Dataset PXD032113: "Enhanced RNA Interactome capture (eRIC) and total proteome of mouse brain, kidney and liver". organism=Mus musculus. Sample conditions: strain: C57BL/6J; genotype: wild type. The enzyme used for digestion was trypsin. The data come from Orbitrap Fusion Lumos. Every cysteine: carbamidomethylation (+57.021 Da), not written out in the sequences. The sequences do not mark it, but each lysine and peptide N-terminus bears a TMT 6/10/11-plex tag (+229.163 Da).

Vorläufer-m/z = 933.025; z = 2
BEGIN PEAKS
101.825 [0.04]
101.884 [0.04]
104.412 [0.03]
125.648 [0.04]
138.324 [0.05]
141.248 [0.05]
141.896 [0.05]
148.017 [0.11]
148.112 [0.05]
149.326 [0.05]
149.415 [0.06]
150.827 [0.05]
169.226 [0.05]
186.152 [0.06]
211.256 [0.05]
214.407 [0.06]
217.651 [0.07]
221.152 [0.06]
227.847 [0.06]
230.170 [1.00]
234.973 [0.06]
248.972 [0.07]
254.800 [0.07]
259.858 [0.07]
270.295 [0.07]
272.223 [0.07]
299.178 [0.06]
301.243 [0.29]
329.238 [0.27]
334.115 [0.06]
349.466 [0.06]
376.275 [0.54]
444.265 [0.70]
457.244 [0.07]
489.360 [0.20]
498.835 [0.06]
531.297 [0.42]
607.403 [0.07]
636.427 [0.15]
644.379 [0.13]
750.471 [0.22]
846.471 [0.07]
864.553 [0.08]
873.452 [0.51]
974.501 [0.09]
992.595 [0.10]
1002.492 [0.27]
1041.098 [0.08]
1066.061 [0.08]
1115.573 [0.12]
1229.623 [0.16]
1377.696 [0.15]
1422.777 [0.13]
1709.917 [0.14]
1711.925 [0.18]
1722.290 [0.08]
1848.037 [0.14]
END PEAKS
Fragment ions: 376.275 y1 | 489.360 y2 | 636.427 y3 | 750.471 y4 | 992.595 y6 | 329.238 b1 | 444.265 b2 | 531.297 b3 | 644.379 b4 | 873.452 b6 | 1002.492 b7 | 1115.573 b8 | 1229.623 b9 | 301.243 a1 | 974.501 a7 | 230.170 tag ion
Putative IDs:
1. VDSLNDEINFLK, 0.99
Modifications: only the fixed ones
Monoisotopic mass: 1864.0348 Da
Matched intensity: 64%
Bond coverage: 10 of 11
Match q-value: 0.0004
Precursor neutral mass: 1864.035 Da
Order taken from the database: N5-D6